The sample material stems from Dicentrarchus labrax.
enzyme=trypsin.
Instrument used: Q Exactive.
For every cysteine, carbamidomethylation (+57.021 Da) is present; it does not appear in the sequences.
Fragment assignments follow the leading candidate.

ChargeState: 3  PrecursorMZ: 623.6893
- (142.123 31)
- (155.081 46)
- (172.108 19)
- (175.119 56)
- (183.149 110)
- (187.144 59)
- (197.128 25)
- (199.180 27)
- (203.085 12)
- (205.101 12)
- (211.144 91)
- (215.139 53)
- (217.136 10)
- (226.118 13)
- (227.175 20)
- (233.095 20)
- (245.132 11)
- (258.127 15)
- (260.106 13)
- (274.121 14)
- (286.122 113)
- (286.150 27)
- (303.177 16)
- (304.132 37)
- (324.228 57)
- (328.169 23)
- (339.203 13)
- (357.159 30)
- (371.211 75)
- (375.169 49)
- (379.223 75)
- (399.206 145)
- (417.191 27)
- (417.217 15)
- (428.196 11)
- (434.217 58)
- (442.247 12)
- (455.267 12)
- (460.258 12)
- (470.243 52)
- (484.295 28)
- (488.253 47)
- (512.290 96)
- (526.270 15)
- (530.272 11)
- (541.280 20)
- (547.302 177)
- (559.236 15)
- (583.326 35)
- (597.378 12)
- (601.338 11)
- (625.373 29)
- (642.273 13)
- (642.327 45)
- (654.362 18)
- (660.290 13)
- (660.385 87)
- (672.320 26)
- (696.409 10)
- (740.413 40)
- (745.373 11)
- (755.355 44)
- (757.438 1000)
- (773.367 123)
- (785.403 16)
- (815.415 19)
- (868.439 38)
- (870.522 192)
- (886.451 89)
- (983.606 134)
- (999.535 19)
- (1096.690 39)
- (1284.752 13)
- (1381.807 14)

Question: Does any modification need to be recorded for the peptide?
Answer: No.

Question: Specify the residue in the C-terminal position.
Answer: The residue is arginine (R).

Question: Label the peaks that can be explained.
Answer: [(175.119, "y1 +R"), (303.177, "y2 +Q"), (434.217, "y3 +M"), (547.302, "y4 +I"), (660.385, "y5 +I"), (757.438, "y6 +P"), (379.223, "y6²⁺"), (870.522, "y7 +L"), (983.606, "y8 +I"), (1096.690, "y9 +I"), (1284.752, "y11 +GM"), (1381.807, "y12 +P"), (215.139, "b2 +IT"), (417.217, "b4 +MA"), (488.253, "b5 +A"), (642.327, "b7 +PG"), (773.367, "b8 +M"), (886.451, "b9 +I"), (999.535, "b10 +I"), (286.150, "y2-NH3"), (417.191, "y3-NH3"), (530.272, "y4-NH3"), (740.413, "y6-NH3"), (197.128, "b2-H2O"), (328.169, "b3-H2O"), (399.206, "b4-H2O"), (470.243, "b5-H2O"), (755.355, "b8-H2O"), (868.439, "b9-H2O"), (187.144, "a2"), (460.258, "a5"), (745.373, "a8"), (155.081, "internal-PG"), (183.149, "internal-LP-CO"), (199.180, "internal-II-CO"), (203.085, "internal-MA"), (205.101, "internal-TM-CO"), (211.144, "internal-LP"), (217.136, "internal-MI-CO"), (226.118, "internal-APG"), (227.175, "internal-II"), (233.095, "internal-TM"), (245.132, "internal-MI"), (260.106, "internal-MQ"), (274.121, "internal-MAA"), (286.122, "internal-PGM"), (304.132, "internal-TMA"), (324.228, "internal-ILP"), (357.159, "internal-APGM"), (375.169, "internal-TMAA"), (455.267, "internal-PIIM"), (512.290, "internal-PGMII"), (583.326, "internal-PIIMQ"), (625.373, "internal-PGMIIL")]

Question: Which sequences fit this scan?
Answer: ITMAAPGMIILPIIMQR
Assignment confidence: 0.99

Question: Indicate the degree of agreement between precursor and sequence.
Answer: Theoretical m/z = 623.6889, thus error = +0.6 ppm.